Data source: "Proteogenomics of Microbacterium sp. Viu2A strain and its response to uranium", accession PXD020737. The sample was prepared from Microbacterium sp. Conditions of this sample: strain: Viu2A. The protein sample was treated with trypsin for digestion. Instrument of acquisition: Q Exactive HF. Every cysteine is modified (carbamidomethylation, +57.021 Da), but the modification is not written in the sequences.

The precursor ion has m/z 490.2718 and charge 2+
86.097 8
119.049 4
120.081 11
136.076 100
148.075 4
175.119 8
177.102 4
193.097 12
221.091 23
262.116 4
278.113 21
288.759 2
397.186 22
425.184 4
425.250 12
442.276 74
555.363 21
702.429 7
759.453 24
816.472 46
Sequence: YGGFIPGIR (99%)
Modifications: none | Chemical formula: C47H70N12O11 | Precursor error: +0.4 ppm | Matched intensity: 96% | Backbone bonds with an ion: 6 of 8 | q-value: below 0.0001 | Residues whose order the peaks leave open: P6-I8
Fragment matches: {"Imm-L/I": 86.097, "Imm-F": 120.081, "Imm-Y": 136.076, "y1+": 175.119, "a2+": 193.097, "b2+": 221.091, "int. GGF": 262.116, "b3+": 278.113, "a4+": 397.186, "b4+": 425.184, "y4-NH3+": 425.250, "y4+": 442.276, "y5+": 555.363, "y6+": 702.429, "y7+": 759.453, "y8+": 816.472}